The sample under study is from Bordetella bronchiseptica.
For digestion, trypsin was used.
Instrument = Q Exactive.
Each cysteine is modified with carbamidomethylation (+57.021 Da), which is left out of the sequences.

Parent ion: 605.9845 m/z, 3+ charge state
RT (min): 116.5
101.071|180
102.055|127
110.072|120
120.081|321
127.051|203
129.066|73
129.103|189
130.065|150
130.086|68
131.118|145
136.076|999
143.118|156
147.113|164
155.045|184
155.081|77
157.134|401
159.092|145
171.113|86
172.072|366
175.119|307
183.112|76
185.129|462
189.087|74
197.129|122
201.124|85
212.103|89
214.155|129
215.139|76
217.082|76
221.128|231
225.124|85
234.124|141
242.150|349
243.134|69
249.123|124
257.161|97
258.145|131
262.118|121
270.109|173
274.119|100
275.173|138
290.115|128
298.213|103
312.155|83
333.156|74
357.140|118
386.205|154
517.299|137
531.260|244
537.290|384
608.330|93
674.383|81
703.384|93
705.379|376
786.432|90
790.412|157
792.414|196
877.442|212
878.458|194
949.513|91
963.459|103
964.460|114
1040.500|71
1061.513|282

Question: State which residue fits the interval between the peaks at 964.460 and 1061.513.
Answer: The gap is 97.053, which matches proline (P), residue mass 97.053.

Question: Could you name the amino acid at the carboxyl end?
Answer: The residue is arginine (R).

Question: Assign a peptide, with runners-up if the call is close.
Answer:
  ALLQISEPGDSPAPHQR - 0.99

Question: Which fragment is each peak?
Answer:
mz,ion
175.12,y(1)
537.29,y(4)
608.33,y(5)
705.38,y(6)
792.41,y(7)
964.46,y(9)
1061.51,y(10)
531.26,y(10)^2+
185.13,b(2)
298.21,b(3)
157.13,a(2)
270.11,internal PGD
357.14,internal PGDS
101.07,Imm-Q
102.06,Imm-E
110.07,Imm-H

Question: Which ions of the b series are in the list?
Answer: b2 and b3.

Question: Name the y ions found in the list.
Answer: y1, y4, y5, y6, y7, y9 and y10.